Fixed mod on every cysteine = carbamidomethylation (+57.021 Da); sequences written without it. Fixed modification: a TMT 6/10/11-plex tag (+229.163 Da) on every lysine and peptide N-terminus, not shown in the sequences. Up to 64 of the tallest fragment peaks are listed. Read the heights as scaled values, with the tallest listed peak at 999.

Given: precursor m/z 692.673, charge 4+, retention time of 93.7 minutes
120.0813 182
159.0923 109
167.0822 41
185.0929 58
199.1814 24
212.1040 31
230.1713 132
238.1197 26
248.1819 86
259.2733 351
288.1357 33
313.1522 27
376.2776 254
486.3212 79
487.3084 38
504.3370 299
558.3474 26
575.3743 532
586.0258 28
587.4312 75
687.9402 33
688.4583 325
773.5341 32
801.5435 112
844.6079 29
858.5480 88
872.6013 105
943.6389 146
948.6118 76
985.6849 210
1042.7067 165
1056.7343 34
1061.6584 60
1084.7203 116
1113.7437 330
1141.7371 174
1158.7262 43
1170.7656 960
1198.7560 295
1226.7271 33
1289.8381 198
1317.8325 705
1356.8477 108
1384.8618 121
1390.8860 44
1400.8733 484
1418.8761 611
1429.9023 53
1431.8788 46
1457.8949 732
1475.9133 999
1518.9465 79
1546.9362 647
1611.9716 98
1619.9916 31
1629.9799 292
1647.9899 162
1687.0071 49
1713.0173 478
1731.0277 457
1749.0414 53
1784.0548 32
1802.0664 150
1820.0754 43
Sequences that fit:
1) KVSVIGAGFTGATTAFLIAQK	very high
Mods: only the fixed ones
Molecular formula: C120[13C]12H218N27[15N]3O33
Stretches of unproven order: V2-S3
Ion assignments:
120.0813 182 imm F
159.0923 109 ?
167.0822 41 ?
185.0929 58 ?
199.1814 24 ?
212.1040 31 ?
230.1713 132 whole tag
238.1197 26 ?
248.1819 86 ?
259.2733 351 ?
288.1357 33 ?
313.1522 27 ?
376.2776 254 y1+
486.3212 79 ?
487.3084 38 y2-NH3+
504.3370 299 y2+
558.3474 26 y3-NH3+
575.3743 532 y3+
586.0258 28 ?
587.4312 75 b1+
687.9402 33 ?
688.4583 325 y4+
773.5341 32 b3+
801.5435 112 y5+
844.6079 29 a4+
858.5480 88 ?
872.6013 105 b4+
943.6389 146 ?
948.6118 76 y6+
985.6849 210 b5+
1042.7067 165 b6+
1056.7343 34 ?
1061.6584 60 ?
1084.7203 116 ?
1113.7437 330 b7+
1141.7371 174 ?
1158.7262 43 ?
1170.7656 960 b8+
1198.7560 295 ?
1226.7271 33 ?
1289.8381 198 a9+
1317.8325 705 b9+
1356.8477 108 ?
1384.8618 121 ?
1390.8860 44 a10+
1400.8733 484 b10-H2O+
1418.8761 611 b10+
1429.9023 53 ?
1431.8788 46 ?
1457.8949 732 b11-H2O+
1475.9133 999 b11+
1518.9465 79 a12+
1546.9362 647 b12+
1611.9716 98 ?
1619.9916 31 a13+
1629.9799 292 b13-H2O+
1647.9899 162 b13+
1687.0071 49 ?
1713.0173 478 ?
1731.0277 457 b14-H2O+
1749.0414 53 b14+
1784.0548 32 ?
1802.0664 150 b15-H2O+
1820.0754 43 b15+

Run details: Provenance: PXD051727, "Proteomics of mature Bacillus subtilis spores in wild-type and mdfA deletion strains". Origin (species): Bacillus subtilis PY79. The sample: strain: PY79; material: mature spores; extract: high pH reversed-phase peptide fraction; fraction: 8. Digestion: trypsin. The instrument used was Orbitrap Fusion.